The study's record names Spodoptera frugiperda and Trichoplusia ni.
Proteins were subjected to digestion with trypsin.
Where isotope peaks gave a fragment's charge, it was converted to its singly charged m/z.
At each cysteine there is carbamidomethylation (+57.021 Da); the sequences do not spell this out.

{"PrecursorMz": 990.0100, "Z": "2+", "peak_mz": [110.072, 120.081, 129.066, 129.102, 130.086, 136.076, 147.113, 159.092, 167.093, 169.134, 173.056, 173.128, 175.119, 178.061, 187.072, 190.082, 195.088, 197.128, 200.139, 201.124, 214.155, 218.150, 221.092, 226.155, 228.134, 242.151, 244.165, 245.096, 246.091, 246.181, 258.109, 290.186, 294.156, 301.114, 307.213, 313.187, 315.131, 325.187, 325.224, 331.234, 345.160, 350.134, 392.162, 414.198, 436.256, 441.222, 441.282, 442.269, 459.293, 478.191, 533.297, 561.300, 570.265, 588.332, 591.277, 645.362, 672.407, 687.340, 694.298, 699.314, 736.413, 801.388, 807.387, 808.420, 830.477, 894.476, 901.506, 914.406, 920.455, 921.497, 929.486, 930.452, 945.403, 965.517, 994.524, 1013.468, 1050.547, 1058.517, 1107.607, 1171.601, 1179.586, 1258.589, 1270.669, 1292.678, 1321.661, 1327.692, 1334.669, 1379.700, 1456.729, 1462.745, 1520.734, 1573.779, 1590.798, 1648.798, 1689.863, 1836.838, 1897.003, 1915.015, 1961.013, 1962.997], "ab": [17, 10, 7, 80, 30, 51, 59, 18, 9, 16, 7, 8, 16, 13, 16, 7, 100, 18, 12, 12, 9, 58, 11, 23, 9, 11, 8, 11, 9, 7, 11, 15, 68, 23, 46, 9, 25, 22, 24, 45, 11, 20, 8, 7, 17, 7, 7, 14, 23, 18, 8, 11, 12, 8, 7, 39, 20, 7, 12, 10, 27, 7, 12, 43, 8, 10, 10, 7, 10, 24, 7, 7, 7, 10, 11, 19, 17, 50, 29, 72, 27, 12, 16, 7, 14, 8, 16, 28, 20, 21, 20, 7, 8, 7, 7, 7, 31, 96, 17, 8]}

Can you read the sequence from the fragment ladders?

The precursor at m/z 990.0100, charge 2+, has a neutral mass of 1978.005 Da.

Here is the y series, read from the C-terminus and starting from water plus a proton (19.018):
y1 147.113: +128.095 = K
y2 218.150: +71.037 = A
y3 331.234: +113.084 = L/I
y4 459.293: +128.059 = Q
y5 588.332: +129.039 = E
y6 645.362: +57.030 = G
y7 808.420: +163.058 = Y
y8 921.497: +113.077 = L/I
y9 1050.547: +129.050 = E
y10 1179.586: +129.039 = E
y11 1292.678: +113.092 = L/I
y12 1379.700: +87.022 = S
Between the last y ion and the whole peptide (MH+): 599.31 = residues not identified by this step

Reading the b ions from the N-terminus, with a proton (1.007) as the start:
b2 226.155: +225.148 = possibly K + P (order not shown)
b3 325.224: +99.069 = V
b(n) 687.340: +362.116 = residues not identified by this step
b(n) 929.486: +242.146 = possibly E + L/I, or K + N (order not shown)
b(n) 1058.517: +129.031 = E
b(n) 1171.601: +113.084 = L/I
b(n) 1334.669: +163.068 = Y
b(n) 1520.734: +186.065 = possibly W, or A + D, or E + G (order not shown)
b(n) 1648.798: +128.064 = Q
Final b -> MH+ less water: 312.20 = a mass that would fit R + R

Joining the ladders at b 325.224 and y 1379.700: 275.10 = possibly M(+15.99) + Q (order not shown)

Putting the steps together: [gap 225.148]V[gap 275.10]SLEELYGEQLAK. This is not a full sequence. Read L as L or I.

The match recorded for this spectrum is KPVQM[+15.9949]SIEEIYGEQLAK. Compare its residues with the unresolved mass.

- KP: calculated 225.148, observed 225.148
- QM[+15.9949]: calculated 275.094, observed 275.10
Its calculated mass is 1978.008 Da, and the precursor gives 1978.005.

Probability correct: 0.99
Fragment matches:
y1-H2O 129.102
y1-NH3 130.086
imm. Y 136.076
y1 147.113
y2-H2O 200.139
y2-NH3 201.124
y2 218.150
b2 226.155
b3-H2O 307.213
internal QLA 313.187
internal GEQ 315.131
internal PVQ 325.187
b3 325.224
y3 331.234
internal YGE 350.134
b4-NH3 436.256
y4-H2O 441.282
y4-NH3 442.269
y4 459.293
internal YGEQ 478.191
y5 588.332
y6 645.362
b6 687.340
y7 808.420
y8 921.497
b8 929.486
b9-CH4SO 994.524
y9 1050.547
b9 1058.517
b10-CH4SO 1107.607
b10 1171.601
y10 1179.586
b11-CH4SO 1270.669
y11 1292.678
b12-CH4SO 1327.692
b11 1334.669
y12 1379.700
b13-CH4SO 1456.729
y13-CH4SO 1462.745
b13 1520.734
y14-CH4SO 1590.798
b14 1648.798
y15-CH4SO 1689.863